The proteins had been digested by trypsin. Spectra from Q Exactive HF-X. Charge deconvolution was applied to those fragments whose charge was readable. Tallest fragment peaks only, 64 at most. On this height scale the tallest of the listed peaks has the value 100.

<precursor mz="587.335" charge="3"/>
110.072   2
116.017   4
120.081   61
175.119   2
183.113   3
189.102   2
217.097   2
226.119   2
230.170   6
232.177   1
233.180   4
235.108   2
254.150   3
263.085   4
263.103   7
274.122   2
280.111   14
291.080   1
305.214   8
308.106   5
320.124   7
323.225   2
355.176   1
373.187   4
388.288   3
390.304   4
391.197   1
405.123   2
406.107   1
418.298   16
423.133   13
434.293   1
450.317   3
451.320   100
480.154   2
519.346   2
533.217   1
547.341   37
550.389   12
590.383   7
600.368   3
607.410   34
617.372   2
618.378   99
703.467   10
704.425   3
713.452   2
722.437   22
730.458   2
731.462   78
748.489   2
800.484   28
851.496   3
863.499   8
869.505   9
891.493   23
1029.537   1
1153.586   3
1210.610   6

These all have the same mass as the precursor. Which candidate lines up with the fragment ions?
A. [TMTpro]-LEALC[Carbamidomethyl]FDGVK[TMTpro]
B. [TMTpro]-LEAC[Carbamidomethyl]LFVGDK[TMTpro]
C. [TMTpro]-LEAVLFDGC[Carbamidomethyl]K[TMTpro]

A

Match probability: 0.99
Interpreted peaks:
120.081 imm(F)
235.108 FD-28 internal
263.103 FD internal
274.122 LC[Carbamidomethyl] internal
280.111 C[Carbamidomethyl]F-28 internal
305.214 tag ion
308.106 C[Carbamidomethyl]F internal
320.124 FDG internal
390.304 a1
418.298 b1
423.133 C[Carbamidomethyl]FD internal
434.293 y1-17
451.320 y1
480.154 C[Carbamidomethyl]FDG internal
519.346 a2
547.341 b2
550.389 y2
590.383 a3
600.368 b3-18
607.410 y3
618.378 b3
703.467 a4
704.425 y4-18
713.452 b4-18
722.437 y4
731.462 b4
851.496 y5-18
863.499 a5
869.505 y5
891.493 b5
1029.537 y6
1153.586 b7
1210.610 b8